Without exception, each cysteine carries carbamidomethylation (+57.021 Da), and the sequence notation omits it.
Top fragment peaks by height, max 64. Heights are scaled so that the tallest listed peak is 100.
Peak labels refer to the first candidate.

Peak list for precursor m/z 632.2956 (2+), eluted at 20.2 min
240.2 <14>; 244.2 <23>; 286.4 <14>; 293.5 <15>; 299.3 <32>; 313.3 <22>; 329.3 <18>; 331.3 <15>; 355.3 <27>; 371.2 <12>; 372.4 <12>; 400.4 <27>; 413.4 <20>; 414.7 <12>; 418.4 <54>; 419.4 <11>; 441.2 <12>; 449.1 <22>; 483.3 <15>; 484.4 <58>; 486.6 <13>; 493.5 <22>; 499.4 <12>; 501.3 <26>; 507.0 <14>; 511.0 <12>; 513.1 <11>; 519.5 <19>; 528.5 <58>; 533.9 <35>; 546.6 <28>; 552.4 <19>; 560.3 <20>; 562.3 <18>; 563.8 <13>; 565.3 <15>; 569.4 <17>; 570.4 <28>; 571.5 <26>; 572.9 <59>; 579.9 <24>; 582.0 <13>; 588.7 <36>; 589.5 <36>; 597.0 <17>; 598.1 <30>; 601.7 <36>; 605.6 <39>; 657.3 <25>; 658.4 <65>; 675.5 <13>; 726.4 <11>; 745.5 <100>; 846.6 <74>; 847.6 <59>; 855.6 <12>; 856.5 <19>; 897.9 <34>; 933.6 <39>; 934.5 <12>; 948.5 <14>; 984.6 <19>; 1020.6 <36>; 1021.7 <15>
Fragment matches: 299.3 is y2, 484.4 is y4, 658.4 is y6, 745.5 is y7, 846.6 is y8, 933.6 is y9, 1020.6 is y10, 511.0 is y10^2, 546.6 is y11^2, 582.0 is y12^2, 244.2 is b3, 331.3 is b4, 418.4 is b5, 519.5 is b6, 313.3 is b4-18, 400.4 is b5-18, 501.3 is b6-18, 675.5 is b8-18, 948.5 is b11-17, 419.4 is b5 13C, 934.5 is y9 13C, 1021.7 is y10 13C
Call: TAASSTSSSNANR[+10.0083]
Estimated confidence: high
Could also be: none
PTMs: a heavy SILAC label on R13; Formula: C40[13C]6H80N14[15N]4O23; Error: +3.2 ppm; Neutral mass: 1262.577 Da

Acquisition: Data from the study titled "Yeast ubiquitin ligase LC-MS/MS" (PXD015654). Sample origin: Saccharomyces cerevisiae. Conditions of this sample: material: cells; medium: synthetic complete medium (SILAC light/heavy); time: early logarithmic phase. Proteolysis: trypsin. The instrument was LTQ Orbitrap Velos, and the fragmentation method was CID. The fragment scans are low resolution (about ±0.5 m/z).